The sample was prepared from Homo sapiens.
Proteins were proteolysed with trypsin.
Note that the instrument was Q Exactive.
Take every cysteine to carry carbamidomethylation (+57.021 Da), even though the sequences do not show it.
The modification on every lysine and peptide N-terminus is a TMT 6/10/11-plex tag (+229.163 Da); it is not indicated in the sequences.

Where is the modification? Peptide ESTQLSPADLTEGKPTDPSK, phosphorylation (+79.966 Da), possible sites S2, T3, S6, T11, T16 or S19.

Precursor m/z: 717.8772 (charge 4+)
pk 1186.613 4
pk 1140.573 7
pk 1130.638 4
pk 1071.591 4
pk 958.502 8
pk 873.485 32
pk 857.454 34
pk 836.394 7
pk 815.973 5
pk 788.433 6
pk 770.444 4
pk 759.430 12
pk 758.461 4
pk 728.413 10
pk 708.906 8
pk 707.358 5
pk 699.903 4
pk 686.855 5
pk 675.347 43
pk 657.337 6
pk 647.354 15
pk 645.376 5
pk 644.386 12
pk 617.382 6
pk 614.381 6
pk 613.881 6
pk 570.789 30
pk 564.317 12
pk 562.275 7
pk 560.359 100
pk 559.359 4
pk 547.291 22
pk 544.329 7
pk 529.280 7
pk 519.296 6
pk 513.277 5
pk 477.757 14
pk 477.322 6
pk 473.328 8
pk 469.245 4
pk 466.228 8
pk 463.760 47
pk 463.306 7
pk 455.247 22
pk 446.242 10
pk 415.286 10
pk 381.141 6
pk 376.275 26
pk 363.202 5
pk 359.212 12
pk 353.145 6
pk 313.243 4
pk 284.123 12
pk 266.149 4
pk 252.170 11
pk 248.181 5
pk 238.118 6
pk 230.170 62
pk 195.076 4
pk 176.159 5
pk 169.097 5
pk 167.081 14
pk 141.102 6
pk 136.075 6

Modified at S6: ESTQLS[+79.9663]PADLTEGKPTDPSK. A modification at S6 accounts for b3 at 547.291, b4 at 675.347 and b5 at 788.433, whereas one at T3 does not. When tested against b2 at 446.242, b3 at 547.291 and b4 at 675.347, the placement at S6 holds and the placement at S2 does not. S6 accounts for y10^2 at 759.430 and y11^2 at 815.973, which T11 cannot do.

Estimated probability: 99%
Matched peaks: 141.102 [int. PA-28] | 169.097 [int. PA] | 230.170 [cleaved tag] | 284.123 [int. PAD] | 359.212 [b1] | 376.275 [y1] | 415.286 [int. GK] | 446.242 [b2] | 463.306 [y2] | 519.296 [a3] | 529.280 [b3-18] | 544.329 [int. EGK] | 547.291 [b3] | 560.359 [y3] | 644.386 [y8^2] | 645.376 [int. TEGK] | 647.354 [a4] | 657.337 [b4-18] | 675.347 [b4] | 699.903 [y9-18^2] | 708.906 [y9^2] | 759.430 [y10^2] | 788.433 [b5] | 815.973 [y11^2] | 857.454 [b6-98] | 873.485 [y6] | 1140.573 [b9-98]